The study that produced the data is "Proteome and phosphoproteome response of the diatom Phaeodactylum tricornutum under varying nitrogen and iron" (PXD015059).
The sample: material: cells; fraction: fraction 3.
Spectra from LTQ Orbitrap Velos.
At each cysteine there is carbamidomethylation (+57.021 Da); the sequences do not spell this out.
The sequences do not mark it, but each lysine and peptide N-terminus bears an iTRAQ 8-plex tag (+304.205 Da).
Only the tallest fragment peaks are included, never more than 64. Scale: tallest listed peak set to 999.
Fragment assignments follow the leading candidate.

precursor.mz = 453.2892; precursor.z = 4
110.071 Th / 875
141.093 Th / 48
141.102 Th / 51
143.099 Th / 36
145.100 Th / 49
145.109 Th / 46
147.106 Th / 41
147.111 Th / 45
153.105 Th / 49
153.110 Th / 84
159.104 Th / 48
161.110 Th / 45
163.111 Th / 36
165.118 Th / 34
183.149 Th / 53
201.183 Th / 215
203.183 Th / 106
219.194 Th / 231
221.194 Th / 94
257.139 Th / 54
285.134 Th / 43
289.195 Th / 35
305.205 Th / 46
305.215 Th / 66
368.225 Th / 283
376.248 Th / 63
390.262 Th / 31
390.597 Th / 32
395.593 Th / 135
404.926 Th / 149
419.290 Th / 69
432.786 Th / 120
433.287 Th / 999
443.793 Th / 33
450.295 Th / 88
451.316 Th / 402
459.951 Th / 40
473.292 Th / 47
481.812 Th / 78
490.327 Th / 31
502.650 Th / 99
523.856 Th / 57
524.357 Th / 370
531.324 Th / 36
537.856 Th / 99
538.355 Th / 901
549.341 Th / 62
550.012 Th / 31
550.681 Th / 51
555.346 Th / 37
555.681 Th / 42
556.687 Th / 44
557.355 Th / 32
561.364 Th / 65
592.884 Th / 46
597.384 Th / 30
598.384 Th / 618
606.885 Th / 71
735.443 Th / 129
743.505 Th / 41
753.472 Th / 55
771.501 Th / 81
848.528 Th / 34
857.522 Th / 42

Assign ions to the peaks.
451.316 y(1) +K, 598.384 y(2) +F, 735.443 y(3) +H, 368.225 y(3)^2+, 848.528 y(4) +L, 473.292 y(5)^2+ +P, 376.248 b(1) +A, 481.812 b(4)^2+ +GKP, 538.355 b(5)^2+ +L, 606.885 b(6)^2+ +H, 404.926 b(6)^3+, 257.139 internal HF-28, 285.134 internal HF, 490.327 internal GK, 110.071 imm(H), 305.215 intact tag

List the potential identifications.
AGKPLHFK, 0.99

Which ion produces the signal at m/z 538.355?
At m/z 538.355 the ion is b(5)^2+, which denotes the first 5 residues (AGKPL), charge 2+.